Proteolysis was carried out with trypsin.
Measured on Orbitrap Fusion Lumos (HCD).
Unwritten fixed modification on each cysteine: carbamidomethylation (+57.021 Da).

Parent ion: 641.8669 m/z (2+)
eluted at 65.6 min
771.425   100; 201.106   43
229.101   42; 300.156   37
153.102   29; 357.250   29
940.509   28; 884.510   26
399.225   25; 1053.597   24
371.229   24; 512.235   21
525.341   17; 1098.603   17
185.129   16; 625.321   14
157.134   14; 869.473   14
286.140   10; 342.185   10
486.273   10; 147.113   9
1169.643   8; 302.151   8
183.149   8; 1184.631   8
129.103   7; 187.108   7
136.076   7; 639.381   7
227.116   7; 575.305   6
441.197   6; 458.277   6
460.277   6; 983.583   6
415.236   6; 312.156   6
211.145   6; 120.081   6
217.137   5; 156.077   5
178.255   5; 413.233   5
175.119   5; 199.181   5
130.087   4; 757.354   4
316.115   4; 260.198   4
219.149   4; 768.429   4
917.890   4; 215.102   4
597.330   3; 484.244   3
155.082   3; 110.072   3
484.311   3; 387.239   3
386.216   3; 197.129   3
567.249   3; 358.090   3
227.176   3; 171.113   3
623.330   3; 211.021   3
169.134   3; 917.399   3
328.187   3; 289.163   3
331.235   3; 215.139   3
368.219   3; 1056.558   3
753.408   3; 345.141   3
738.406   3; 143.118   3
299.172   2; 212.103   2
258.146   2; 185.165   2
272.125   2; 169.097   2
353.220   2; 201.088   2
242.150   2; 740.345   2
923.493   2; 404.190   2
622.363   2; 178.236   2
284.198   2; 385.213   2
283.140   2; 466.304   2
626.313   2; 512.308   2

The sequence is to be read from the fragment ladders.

A precursor at m/z 641.8669 with charge 2+ means a neutral mass of 1281.719 Da.

Reading the y ions from the C-terminus, with water plus a proton (19.018) as the start:
y1 147.113: +128.095 = K
y2 260.198: +113.085 = L/I
y3 331.235: +71.037 = A
y4 460.277: +129.042 = E
y5 575.305: +115.028 = D
y7 771.425: +196.120 = possibly P + V (order not shown)
y8 884.510: +113.085 = L/I
y9 983.583: +99.073 = V
y10 1098.603: +115.020 = maybe D
y11 1169.643: +71.040 = A
MH+ minus the last y ion: 113.08 = L/I

For the b series, read from the N-terminus and start from a proton (1.007):
b2 185.129: +184.122 = possibly A + L/I (order not shown)
b3 300.156: +115.027 = maybe D
b4 399.225: +99.069 = V
b5 512.308: +113.083 = L/I

Putting the steps together: LA{115.027}VL{196.120}DEALK. This is not a full sequence. L is written for L/I.

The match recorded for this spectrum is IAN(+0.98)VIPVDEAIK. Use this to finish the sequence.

115.027: N(+0.98), 115.027 by calculation
196.120: PV, 196.121 by calculation
The peptide's calculated mass is 1281.718 Da.

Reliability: confident, 99%
Ions assigned:
y1-H2O: 129.103
y1-NH3: 130.087
y1: 147.113
a2: 157.134
b2: 185.129
y2: 260.198
int. AN(+0.98)V: 286.140
b3: 300.156
int. PVD: 312.156
int. DEA: 316.115
int. N(+0.98)VI: 328.187
y3: 331.235
a4: 371.229
y7^2: 386.216
b4: 399.225
int. PVDE: 441.197
y4: 460.277
a5: 484.311
int. PVDEA: 512.235
b5: 512.308
y5: 575.305
int. PVDEAI: 625.321
y7-H2O: 753.408
y7: 771.425
y8: 884.510
y9: 983.583
y10: 1098.603
y11: 1169.643